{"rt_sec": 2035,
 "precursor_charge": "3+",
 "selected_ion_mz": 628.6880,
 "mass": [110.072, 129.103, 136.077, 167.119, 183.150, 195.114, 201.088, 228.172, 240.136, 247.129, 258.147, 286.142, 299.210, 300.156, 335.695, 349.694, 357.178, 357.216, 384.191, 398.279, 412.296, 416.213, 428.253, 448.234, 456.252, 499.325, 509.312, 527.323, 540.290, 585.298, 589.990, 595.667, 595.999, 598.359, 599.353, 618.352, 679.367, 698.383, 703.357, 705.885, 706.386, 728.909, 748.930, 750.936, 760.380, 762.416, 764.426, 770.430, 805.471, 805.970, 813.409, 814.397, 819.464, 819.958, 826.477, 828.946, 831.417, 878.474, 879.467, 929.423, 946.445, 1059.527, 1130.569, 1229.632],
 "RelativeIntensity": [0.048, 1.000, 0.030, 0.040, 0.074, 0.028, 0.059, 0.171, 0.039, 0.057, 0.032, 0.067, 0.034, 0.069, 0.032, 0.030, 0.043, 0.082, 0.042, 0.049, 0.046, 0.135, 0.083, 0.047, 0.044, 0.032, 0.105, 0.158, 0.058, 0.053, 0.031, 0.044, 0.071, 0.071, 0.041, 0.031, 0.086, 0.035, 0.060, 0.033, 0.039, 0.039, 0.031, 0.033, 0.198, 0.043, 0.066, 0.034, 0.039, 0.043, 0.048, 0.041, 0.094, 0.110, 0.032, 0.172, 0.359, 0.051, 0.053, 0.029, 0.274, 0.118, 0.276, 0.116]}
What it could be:
* VKEAVKVAIDAGYRHID (confidence 95%)
* KVEAVKVAIDAGYRHID (confidence 5%)
Modifications: none; Elemental formula: C84H138N24O25; Calculated mass: 1883.0265 Da; Precursor error: +8.3 ppm; Matched intensity: 63%; Organism: Homo sapiens; Neutral mass: 1883.042 Da; Residues the ladder does not order: I16-D17
Peak annotations (best match): imm(H) (110.072), imm(Y) (136.077), int(EA) (201.088), b2 (228.172), int(KE-H2O) (240.136), y2 (247.129), int(KE) (258.147), int(AVK) (299.210), int(EAV) (300.156), int(IDAG) (357.178), b3 (357.216), y3 (384.191), int(AVKV) (398.279), int(KVAI) (412.296), y7^2 (416.213), b4 (428.253), int(AGYR) (448.234), a5 (499.325), b5-H2O (509.312), b5 (527.323), y4 (540.290), y16^3 (595.667), y16^3 iso1 (595.999), y12^2 (679.367), y5 (703.357), y13^2 (728.909), b14^2 (750.936), y6 (760.380), y14^2 (764.426), y7-H2O (813.409), y7-NH3 (814.397), b15^2 (819.464), y15^2 (828.946), y7 (831.417), y8-NH3 (929.423), y8 (946.445), y9 (1059.527), y10 (1130.569), y11 (1229.632)

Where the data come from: The sample was taken from Homo sapiens. The spectra were recorded with HCD fragmentation.